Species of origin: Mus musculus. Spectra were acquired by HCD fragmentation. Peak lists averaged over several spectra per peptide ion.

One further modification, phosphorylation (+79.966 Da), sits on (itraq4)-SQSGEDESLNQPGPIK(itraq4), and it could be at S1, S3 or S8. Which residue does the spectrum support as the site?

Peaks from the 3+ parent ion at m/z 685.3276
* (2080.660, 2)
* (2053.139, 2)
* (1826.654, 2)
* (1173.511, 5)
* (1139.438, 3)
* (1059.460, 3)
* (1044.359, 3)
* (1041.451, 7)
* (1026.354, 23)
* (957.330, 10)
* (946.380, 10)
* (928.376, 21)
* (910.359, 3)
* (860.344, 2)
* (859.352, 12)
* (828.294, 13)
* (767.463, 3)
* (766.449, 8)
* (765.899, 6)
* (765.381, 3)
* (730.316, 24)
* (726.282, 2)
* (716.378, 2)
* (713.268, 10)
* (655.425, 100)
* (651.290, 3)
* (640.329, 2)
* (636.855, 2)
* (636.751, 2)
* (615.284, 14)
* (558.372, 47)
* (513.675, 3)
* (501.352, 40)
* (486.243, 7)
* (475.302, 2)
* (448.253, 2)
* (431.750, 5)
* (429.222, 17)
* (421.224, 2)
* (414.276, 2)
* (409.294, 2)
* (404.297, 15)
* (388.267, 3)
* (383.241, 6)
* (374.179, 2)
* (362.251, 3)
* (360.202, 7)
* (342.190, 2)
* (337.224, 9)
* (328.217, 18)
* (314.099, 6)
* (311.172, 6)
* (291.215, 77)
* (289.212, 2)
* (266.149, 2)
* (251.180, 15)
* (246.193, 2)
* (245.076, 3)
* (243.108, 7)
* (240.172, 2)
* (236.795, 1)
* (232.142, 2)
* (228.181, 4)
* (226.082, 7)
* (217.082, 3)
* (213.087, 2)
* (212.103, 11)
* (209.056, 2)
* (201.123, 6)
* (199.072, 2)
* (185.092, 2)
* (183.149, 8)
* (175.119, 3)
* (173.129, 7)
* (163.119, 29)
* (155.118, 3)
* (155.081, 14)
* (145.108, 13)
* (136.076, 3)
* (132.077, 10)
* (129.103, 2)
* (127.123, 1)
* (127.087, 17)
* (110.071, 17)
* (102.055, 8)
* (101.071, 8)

The modification is on S3: (itraq4)-SQS(ph)GEDESLNQPGPIK(itraq4). There is a fit between b1 at 232.142 and b2 at 360.202 and S3, and none between b1 at 232.142 and b2 at 360.202 and S1. Ion evidence (b5 at 713.268, b6 at 828.294 and b7 at 957.330) fits S3, not S8.

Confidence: 99%
Fragment annotation:
- 291.215: y1
- 404.297: y2
- 501.352: y3
- 251.180: y3++
- 558.372: y4
- 655.425: y5
- 328.217: y5++
- 232.142: b1
- 360.202: b2
- 713.268: b5
- 828.294: b6
- 957.330: b7
- 1044.359: b8
- 766.449: y6-NH3
- 342.190: b2-H2O
- 429.222: b3-H3PO4
- 486.243: b4-H3PO4
- 615.284: b5-H3PO4
- 730.316: b6-H3PO4
- 859.352: b7-H3PO4
- 946.380: b8-H3PO4
- 1026.354: b8-H2O
- 1059.460: b9-H3PO4
- 1139.438: b9-H2O
- 1173.511: b10-H3PO4
- 127.087: int. PG-CO
- 155.081: int. PG
- 173.129: int. SL-CO
- 199.072: int. ES-H2O
- 201.123: int. SL
- 217.082: int. ES
- 243.108: int. NQ
- 245.076: int. ED
- 101.071: immonium Q
- 102.055: immonium E
- 145.108: intact tag
- 767.463: y6-NH3 13C
- 860.344: b7-H3PO4 13C